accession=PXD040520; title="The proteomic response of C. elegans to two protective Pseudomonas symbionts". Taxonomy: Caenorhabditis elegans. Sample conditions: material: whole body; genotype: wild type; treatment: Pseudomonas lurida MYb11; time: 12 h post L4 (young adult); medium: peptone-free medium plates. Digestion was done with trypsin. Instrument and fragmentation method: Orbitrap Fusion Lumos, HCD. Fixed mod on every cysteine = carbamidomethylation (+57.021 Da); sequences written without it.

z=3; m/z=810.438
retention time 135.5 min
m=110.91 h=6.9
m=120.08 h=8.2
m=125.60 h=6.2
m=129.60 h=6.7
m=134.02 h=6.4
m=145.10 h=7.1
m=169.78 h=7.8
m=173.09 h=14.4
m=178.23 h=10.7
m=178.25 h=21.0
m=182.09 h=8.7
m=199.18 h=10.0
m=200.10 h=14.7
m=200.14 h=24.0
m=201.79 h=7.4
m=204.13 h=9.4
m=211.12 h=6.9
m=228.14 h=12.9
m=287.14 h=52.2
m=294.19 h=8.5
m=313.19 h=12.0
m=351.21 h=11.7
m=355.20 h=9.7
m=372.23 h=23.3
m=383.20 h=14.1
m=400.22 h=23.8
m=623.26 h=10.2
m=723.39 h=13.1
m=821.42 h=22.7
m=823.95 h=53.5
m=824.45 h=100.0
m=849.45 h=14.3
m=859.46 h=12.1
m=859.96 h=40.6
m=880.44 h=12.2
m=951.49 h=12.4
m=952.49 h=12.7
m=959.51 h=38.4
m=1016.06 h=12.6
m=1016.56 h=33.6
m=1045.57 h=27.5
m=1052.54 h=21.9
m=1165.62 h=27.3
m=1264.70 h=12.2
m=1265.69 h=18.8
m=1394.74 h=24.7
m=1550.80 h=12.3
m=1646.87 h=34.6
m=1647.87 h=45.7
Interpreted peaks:
* 120.08 = F immonium
* 145.10 = a2
* 173.09 = b2
* 204.13 = y2
* 287.14 = b3
* 313.19 = int. IAQ
* 351.21 = y3
* 372.23 = a4
* 383.20 = b4-NH3
* 400.22 = b4
* 723.39 = y6
* 823.95 = y15^2
* 824.45 = y15^2 isotope
* 859.46 = y16^2
* 951.49 = y8
* 952.49 = y8 isotope
* 1052.54 = y9
* 1165.62 = b12
* 1264.70 = b13
* 1265.69 = b13 isotope
* 1646.87 = y15
* 1647.87 = y15 isotope
Call: TANIIAQAPGVEVLTLDRESFGK 0.99
Elemental formula: C107H177N29O35
Calculated monoisotopic mass: 2428.2962 Da
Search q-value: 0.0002
Protein match: cGMP-dependent protein kinase egl-4 (egl-4, O76360)
Position in protein: 400-422
Precursor neutral mass: 2428.292 Da